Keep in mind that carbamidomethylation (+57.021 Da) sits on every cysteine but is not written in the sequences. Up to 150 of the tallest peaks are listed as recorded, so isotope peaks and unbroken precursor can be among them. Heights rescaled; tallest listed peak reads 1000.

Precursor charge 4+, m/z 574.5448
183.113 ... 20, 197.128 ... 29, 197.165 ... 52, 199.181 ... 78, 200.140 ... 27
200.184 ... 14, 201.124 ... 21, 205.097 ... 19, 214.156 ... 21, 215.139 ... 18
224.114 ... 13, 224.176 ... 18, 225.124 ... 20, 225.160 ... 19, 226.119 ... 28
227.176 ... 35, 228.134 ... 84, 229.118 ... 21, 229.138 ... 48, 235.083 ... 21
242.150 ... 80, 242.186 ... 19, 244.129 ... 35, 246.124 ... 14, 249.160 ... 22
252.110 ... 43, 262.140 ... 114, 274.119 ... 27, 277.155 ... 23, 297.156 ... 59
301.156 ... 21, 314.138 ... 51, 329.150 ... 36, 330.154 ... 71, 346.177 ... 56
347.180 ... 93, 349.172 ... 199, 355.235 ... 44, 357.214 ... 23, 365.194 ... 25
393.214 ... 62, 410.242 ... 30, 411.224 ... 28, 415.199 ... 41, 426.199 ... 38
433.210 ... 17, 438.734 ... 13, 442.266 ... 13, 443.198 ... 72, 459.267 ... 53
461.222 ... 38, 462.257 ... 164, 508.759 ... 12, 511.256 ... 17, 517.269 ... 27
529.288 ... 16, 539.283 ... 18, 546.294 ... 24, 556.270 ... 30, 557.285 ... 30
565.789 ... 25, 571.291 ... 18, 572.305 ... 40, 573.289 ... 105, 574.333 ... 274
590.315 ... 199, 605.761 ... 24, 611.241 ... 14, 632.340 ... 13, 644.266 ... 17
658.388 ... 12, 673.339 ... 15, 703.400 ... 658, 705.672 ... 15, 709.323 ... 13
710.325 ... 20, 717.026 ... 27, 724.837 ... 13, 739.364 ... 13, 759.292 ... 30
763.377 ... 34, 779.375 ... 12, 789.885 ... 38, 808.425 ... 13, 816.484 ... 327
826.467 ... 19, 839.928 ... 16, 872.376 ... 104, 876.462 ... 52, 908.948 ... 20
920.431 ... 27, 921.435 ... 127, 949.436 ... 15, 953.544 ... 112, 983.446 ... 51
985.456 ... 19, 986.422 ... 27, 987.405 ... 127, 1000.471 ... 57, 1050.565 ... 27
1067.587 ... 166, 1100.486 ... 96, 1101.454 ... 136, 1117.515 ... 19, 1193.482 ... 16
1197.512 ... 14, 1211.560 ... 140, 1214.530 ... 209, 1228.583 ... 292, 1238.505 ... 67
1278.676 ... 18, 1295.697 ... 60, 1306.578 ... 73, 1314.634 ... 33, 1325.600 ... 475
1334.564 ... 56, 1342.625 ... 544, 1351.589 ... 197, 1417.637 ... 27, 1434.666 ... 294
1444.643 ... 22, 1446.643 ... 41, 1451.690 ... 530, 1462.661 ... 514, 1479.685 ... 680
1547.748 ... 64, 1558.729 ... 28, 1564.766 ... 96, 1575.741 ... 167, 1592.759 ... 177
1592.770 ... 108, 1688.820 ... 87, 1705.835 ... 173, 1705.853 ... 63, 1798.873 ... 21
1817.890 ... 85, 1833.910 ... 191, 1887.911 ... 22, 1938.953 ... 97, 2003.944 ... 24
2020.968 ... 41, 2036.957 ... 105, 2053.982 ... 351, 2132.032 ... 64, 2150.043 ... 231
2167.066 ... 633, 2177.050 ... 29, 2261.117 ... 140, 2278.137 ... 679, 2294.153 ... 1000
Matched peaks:
* 262.140 = y(2)
* 349.172 = y(3)
* 462.257 = y(4)
* 590.315 = y(5)
* 703.400 = y(6)
* 816.484 = y(7)
* 953.544 = y(8)
* 1067.587 = y(9)
* 1295.697 = y(11)
* 1938.953 = y(16)
* 2053.982 = y(17)
* 2167.066 = y(18)
* 242.186 = b(2)
* 357.214 = b(3)
* 1000.471 = b(8)
* 557.285 = b(9)²⁺
* 1228.583 = b(10)
* 1342.625 = b(11)
* 1479.685 = b(12)
* 1592.770 = b(13)
* 1705.853 = b(14)
* 1833.910 = b(15)
* 717.026 = b(18)³⁺
* 244.129 = y(2)-H2O
* 572.305 = y(5)-H2O
* 1050.565 = y(9)-NH3
* 1278.676 = y(11)-NH3
* 839.928 = y(14)-NH3²⁺
* 2036.957 = y(17)-NH3
* 2150.043 = y(18)-NH3
* 224.176 = b(2)-H2O
* 225.160 = b(2)-NH3
* 983.446 = b(8)-NH3
* 1211.560 = b(10)-NH3
* 1325.600 = b(11)-NH3
* 1462.661 = b(12)-NH3
* 1575.741 = b(13)-NH3
* 1688.820 = b(14)-NH3
* 908.948 = b(15)-NH3²⁺
* 2132.032 = b(18)-NH3
* 1314.634 = a(11)
* 1451.690 = a(12)
* 1564.766 = a(13)
* 183.113 = IS-H2O internal
* 199.181 = LI-CO internal
* 201.124 = IS internal
* 214.156 = IQ-CO internal
* 224.114 = NH-CO internal
* 227.176 = LI internal
* 229.118 = LD internal
* 242.150 = IQ internal
* 252.110 = NH internal
* 355.235 = LIQ internal
* 365.194 = NHL internal
* 442.266 = IQIS internal
* 200.184 = LI-CO internal M+1
Candidate peptides:
  KLDNEREDLDNHLIQISDK | near certain
Modifications: none; Elemental formula: C96H159N29O36; Explained intensity: 56%; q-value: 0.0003; Protein match: Protein GCN20 (GCN20, P43535); Taxon: Saccharomyces cerevisiae; Neutral mass: 2294.150 Da

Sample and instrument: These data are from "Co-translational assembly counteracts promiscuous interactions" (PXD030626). Sample origin: Saccharomyces cerevisiae. Recorded for this sample: material: affinity pull-down eluate. Digested with trypsin. Mass spectrometer used: Orbitrap Fusion Lumos. Processing: isotope clusters collapsed and converted to charge 1; other peaks left as measured.